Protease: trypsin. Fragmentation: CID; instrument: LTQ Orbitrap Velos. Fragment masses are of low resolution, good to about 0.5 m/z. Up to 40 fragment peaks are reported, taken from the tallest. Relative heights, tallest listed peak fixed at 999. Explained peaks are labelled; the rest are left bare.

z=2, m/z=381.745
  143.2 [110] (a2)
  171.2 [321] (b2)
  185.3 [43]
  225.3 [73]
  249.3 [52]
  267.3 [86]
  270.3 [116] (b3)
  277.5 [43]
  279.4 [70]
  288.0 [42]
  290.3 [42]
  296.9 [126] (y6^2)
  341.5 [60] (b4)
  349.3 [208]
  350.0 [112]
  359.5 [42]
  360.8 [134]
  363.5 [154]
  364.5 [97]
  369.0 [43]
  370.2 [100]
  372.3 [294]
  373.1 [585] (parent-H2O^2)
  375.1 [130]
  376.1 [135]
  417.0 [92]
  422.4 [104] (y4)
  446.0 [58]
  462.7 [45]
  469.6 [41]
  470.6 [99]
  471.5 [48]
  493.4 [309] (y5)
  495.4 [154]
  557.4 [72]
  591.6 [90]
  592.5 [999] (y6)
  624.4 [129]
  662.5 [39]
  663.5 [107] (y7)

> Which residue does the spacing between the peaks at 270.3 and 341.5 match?
The interval measures 71.2 and matches alanine (A), residue mass 71.0.

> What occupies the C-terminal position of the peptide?
Lysine, K.

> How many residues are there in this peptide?
It has 8 residues.

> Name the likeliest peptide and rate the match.
VAVATPAK(+6.02)
Probability: 0.95

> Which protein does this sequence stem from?
Nucleolin (NCL, P19338), residues 72 to 79.